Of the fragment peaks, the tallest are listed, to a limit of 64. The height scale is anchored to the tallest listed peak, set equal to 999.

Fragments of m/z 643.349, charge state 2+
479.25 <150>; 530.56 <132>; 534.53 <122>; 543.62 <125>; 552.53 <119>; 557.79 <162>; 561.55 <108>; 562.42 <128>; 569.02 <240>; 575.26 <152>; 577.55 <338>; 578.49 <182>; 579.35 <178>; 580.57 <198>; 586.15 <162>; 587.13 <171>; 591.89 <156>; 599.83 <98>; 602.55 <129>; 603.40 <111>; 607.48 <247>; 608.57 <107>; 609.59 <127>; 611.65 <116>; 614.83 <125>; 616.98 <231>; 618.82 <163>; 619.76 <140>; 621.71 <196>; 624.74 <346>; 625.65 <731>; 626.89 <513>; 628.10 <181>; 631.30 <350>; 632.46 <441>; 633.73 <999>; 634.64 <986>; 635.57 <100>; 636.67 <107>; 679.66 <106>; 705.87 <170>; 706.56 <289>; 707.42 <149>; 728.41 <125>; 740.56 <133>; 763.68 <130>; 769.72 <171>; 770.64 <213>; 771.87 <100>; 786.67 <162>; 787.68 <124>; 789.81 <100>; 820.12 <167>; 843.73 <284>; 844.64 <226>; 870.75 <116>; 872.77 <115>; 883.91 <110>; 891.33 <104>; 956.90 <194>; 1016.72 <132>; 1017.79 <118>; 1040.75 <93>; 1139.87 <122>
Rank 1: LSEIHVNGAFAK - firm
Monoisotopic mass: 1284.6826 Da; Bond coverage: 7 of 11; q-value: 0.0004; Taxon: Selaginella moellendorffii; Observed mass: 1284.683 Da
Peak labels: 543.62 [y10 2+], 552.53 [a5], 562.42 [b5-H2O], 580.57 [b5], 587.13 [y11 2+], 607.48 [y6], 608.57 [y6 M+1], 679.66 [b6], 706.56 [y7], 707.42 [y7 M+1], 843.73 [y8], 956.90 [y9], 1139.87 [b11]

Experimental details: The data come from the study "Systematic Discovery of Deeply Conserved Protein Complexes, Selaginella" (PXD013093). The material is from Selaginella moellendorffii. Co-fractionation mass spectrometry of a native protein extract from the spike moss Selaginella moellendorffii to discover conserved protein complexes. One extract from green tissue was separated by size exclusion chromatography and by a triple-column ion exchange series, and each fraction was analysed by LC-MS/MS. Conditions of this sample: run type: fraction series; material: green tissue; extract: native protein extract, size exclusion chromatography; fraction: SEC fraction 06. The proteins were cleaved with trypsin. Measurements were performed with Orbitrap Fusion Lumos as the instrument. Expect fragment mass errors of up to 0.5 m/z.